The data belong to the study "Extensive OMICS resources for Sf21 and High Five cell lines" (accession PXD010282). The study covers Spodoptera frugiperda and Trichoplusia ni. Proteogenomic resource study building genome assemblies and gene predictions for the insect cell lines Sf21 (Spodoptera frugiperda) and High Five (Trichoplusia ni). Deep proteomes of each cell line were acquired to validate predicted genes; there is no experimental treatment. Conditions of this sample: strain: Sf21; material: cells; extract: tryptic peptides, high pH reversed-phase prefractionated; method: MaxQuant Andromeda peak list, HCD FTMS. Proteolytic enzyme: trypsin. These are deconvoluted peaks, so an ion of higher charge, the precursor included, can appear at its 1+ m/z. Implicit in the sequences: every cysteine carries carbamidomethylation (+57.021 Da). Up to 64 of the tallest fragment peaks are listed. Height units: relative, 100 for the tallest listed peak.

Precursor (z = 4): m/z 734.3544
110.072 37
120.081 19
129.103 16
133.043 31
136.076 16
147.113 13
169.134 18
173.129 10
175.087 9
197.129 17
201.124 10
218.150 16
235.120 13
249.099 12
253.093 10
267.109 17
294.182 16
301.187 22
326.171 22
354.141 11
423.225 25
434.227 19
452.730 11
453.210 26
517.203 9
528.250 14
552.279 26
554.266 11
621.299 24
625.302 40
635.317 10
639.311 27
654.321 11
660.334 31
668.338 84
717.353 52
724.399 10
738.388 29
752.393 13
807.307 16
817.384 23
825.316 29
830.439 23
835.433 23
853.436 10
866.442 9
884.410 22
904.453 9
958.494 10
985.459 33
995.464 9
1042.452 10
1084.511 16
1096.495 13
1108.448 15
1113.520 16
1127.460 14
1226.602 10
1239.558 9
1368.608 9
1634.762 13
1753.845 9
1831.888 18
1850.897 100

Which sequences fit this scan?
VTHDVSITCAPPVEMAIQTSEPHSEAK
Match confidence: 99%

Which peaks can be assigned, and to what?
1850.897 = y17, 668.338 = y6, 625.302 = PPVEMA internal, 110.072 = H immonium, 985.459 = y9, 133.043 = C(cam) immonium, 639.311 = b6, 552.279 = b5, 453.210 = b4, 423.225 = PPVE internal, 621.299 = b6-H2O, 835.433 = b8-H2O, 326.171 = PVE internal, 884.410 = y8, 434.227 = y4, 169.134 = PV-CO internal, 197.129 = PV internal, 218.150 = y2, 1113.520 = y10, 1084.511 = b10, 129.103 = y1-H2O, 294.182 = PPV internal, 528.250 = PVEMA internal, 147.113 = y1, 235.120 = PH internal, 752.393 = b7, 1096.495 = y10-NH3, 554.266 = PPVEM internal, 354.141 = THD internal, 1226.602 = y11, 724.399 = a7, 253.093 = HD internal, 173.129 = a2, 853.436 = b8, 201.124 = b2, 995.464 = b9-H2O, 1753.845 = y16

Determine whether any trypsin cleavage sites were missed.
Missed sites: 0.

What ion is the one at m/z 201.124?
m/z 201.124 corresponds to b2, i.e. the first 2 residues (VT), charge 1+.

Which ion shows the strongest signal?
m/z 1850.897 = y17; the last 17 residues (PPVEMAIQTSEPHSEAK), charge 1+.

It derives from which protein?
Muscle-specific protein 300 kDa isoform X1 (LOC118265080, A0A9R0F4L3, Spodoptera frugiperda), residues 11999 to 12025 (not unique: other genes encoding it, 1).